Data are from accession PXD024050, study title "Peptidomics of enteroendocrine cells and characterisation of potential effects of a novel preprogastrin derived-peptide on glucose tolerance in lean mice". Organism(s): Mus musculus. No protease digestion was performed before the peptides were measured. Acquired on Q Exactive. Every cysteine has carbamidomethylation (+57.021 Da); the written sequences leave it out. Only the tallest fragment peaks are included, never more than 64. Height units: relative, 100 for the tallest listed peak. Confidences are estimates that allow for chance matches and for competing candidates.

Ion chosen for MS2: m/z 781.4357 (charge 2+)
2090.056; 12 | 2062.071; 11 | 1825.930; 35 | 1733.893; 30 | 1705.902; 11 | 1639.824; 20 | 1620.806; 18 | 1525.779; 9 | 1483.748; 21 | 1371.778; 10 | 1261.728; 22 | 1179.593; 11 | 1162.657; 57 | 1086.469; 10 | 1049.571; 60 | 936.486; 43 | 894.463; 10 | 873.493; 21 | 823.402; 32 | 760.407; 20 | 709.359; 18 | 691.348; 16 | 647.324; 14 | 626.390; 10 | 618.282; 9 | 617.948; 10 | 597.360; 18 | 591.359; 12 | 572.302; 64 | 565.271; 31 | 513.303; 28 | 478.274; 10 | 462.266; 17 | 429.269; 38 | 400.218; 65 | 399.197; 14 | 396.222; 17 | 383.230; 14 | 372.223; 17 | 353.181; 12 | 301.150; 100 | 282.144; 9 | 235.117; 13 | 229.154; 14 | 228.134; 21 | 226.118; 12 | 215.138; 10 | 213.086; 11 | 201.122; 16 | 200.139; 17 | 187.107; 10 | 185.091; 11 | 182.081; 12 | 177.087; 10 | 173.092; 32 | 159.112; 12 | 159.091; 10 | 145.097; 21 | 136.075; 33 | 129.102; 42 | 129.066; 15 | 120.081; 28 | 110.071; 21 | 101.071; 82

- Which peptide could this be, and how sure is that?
  TAQVIILNHPGQISA, 0.99

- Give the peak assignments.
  {"101.071": "imm(Q)", "110.071": "imm(H)", "145.097": "a2", "173.092": "b2", "177.087": "y2", "200.139": "int(QV-CO)", "201.122": "int(IS)", "228.134": "int(QV)", "235.117": "int(HP)", "301.150": "b3", "372.223": "a4", "396.222": "int(PGQI)", "400.218": "b4", "478.274": "int(ILNH)", "513.303": "b5", "572.302": "y6", "626.390": "b6", "691.348": "y7-H2O", "709.359": "y7", "823.402": "y8", "936.486": "y9", "1049.571": "y10", "1162.657": "y11", "1261.728": "y12", "1371.778": "y13-H2O"}

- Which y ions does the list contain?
  y2, y6, y7, y8, y9, y10, y11 and y12.

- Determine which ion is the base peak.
  m/z 301.150 = b3; the first 3 residues (TAQ), charge 1+.